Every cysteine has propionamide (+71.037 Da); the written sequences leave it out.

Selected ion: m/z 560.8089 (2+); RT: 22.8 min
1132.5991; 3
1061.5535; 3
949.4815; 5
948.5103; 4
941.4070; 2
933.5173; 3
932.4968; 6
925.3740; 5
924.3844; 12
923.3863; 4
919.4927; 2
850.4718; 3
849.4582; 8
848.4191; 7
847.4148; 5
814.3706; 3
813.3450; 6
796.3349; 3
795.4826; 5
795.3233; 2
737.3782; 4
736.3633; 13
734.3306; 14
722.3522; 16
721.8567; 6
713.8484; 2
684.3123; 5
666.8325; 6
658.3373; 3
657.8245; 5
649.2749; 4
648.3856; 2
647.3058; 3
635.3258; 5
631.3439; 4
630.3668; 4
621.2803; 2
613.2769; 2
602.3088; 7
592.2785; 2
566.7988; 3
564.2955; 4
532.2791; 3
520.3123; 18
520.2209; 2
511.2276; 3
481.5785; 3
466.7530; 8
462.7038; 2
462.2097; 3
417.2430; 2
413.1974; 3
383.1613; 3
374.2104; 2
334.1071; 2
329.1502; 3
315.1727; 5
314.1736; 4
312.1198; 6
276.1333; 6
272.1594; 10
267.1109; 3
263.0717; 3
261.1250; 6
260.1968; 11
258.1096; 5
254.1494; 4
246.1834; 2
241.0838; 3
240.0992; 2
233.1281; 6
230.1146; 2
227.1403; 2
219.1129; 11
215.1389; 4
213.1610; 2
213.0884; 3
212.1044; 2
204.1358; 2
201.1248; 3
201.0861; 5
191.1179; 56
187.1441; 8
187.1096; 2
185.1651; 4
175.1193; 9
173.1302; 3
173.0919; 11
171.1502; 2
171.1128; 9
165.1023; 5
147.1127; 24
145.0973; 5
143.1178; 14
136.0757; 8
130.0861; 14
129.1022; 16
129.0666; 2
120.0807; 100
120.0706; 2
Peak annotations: 120.08 -> imm(F), 736.36 -> y7, 173.09 -> b2, 272.16 -> b3, 175.12 -> y1, 849.46 -> y8, 635.33 -> y6, 145.10 -> a2, 254.15 -> b3-H2O, 948.51 -> y9, 564.30 -> y5
Possible sequences: {"TAVLTAFANGR": "near certain, 99%"}
Elemental formula: C49H81N15O15
Precursor mass error: -0.4 ppm
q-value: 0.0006
Order not fixed by the main ion series: T1-A2, F7-G10

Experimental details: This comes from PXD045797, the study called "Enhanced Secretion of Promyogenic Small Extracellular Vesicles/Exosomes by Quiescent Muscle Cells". This sample is of Mus musculus origin. Conditions of this sample: strain: C2C12A2 myoblast subclone; material: small extracellular vesicles (exosomes) from culture supernatant; extract: ultracentrifugation exosome pellet, SDS-PAGE in-gel trypsin digest. The sample was digested using trypsin. The instrument in this experiment was Orbitrap Exploris 240; ions were fragmented by HCD.